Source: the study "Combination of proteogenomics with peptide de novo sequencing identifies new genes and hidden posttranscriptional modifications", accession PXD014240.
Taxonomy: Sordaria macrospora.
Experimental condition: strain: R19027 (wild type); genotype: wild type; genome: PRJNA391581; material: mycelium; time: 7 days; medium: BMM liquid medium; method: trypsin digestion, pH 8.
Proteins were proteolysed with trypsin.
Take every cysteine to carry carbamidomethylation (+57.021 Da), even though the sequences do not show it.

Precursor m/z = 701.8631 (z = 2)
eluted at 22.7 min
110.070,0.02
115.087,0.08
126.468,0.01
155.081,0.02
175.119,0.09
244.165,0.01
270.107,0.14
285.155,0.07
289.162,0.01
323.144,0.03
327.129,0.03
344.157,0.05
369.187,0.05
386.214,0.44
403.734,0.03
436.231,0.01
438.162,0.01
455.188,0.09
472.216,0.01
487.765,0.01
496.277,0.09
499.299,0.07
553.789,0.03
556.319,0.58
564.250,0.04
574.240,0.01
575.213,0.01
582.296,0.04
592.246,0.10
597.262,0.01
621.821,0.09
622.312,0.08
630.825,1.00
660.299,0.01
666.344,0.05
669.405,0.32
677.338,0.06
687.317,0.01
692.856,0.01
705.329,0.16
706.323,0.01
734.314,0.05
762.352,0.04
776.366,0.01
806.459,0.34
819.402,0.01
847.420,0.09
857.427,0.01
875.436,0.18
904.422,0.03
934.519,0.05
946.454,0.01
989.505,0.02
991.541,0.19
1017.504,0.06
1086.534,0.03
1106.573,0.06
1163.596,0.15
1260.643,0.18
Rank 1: AAPGDGQHLGLPNR (0.99)
PTMs: none
Theoretical neutral mass: 1401.7113 Da
Explained intensity: 84%
Backbone bonds with an ion: 13 of 13
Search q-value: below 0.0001
Protein match: alpha-glucosidase (SMACR_08660, A0A8S8ZKC9)
Taxon: Sordaria macrospora
Neutral mass: 1401.712 Da
Termini: one end was not made by the enzyme
Peaks accounted for:
110.070: imm(H)
115.087: a2
155.081: int. PG
175.119: y1
270.107: int. PGD
289.162: y2
323.144: int. GQH
327.129: int. PGDG
369.187: y3-NH3
386.214: y3
403.734: y7++
436.231: int. GQHL
455.188: int. PGDGQ
487.765: y9-NH3++
496.277: y9++
499.299: y4
553.789: y10++
556.319: y5
582.296: y11++
592.246: int. PGDGQH
597.262: b7
621.821: y12-H2O++
622.312: y12-NH3++
630.825: y12++
666.344: y13++
669.405: y6
692.856: precursor-H2O++
706.323: a8
734.314: b8
806.459: y7
904.422: b10
934.519: y8
991.541: y9
1017.504: b11
1106.573: y10
1163.596: y11
1260.643: y12